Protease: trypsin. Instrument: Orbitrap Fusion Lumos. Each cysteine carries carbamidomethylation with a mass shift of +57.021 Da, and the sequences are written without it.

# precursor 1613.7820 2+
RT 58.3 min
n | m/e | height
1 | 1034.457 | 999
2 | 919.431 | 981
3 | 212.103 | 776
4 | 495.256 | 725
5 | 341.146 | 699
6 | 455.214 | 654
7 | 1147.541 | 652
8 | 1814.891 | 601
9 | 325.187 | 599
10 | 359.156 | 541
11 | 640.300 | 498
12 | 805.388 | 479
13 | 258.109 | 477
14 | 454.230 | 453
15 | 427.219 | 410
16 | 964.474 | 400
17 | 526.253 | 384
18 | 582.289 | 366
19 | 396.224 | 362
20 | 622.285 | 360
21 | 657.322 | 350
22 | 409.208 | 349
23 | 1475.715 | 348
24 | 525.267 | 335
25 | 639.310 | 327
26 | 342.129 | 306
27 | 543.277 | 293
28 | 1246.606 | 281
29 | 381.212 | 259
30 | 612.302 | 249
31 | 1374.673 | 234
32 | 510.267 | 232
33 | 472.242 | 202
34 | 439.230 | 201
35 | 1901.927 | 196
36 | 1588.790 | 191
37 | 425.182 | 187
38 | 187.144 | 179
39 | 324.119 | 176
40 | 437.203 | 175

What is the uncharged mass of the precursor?
3225.549 Da, i.e. (m/z − 1.00728) × 2.

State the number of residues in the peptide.
29 residues.

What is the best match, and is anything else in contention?
* QETIANPNIAGESSPELTQVIDNFYNFSK (almost certain, 99%)

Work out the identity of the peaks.
381.212 y3, 495.256 y4, 805.388 y6, 919.431 y7, 1034.457 y8, 1147.541 y9, 1246.606 y10, 1374.673 y11, 1475.715 y12, 1588.790 y13, 1814.891 y15, 1901.927 y16, 258.109 b2, 359.156 b3, 472.242 b4, 543.277 b5, 657.322 b6, 341.146 b3-H2O, 342.129 b3-NH3, 454.230 b4-H2O, 455.214 b4-NH3, 525.267 b5-H2O, 526.253 b5-NH3, 639.310 b6-H2O, 640.300 b6-NH3, 964.474 b9-NH3, 212.103 internal NP, 325.187 internal PNI, 396.224 internal IANP, 425.182 internal NFY, 427.219 internal SPEL, 439.230 internal NPNI, 582.289 internal PNIAGE

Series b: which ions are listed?
b2, b3, b4, b5 and b6.

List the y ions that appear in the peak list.
y3, y4, y6, y7, y8, y9, y10, y11, y12, y13, y15 and y16.

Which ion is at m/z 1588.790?
Ion: y13. m/z: 1588.790. Corresponds to the last 13 residues (LTQVIDNFYNFSK), charge 1+.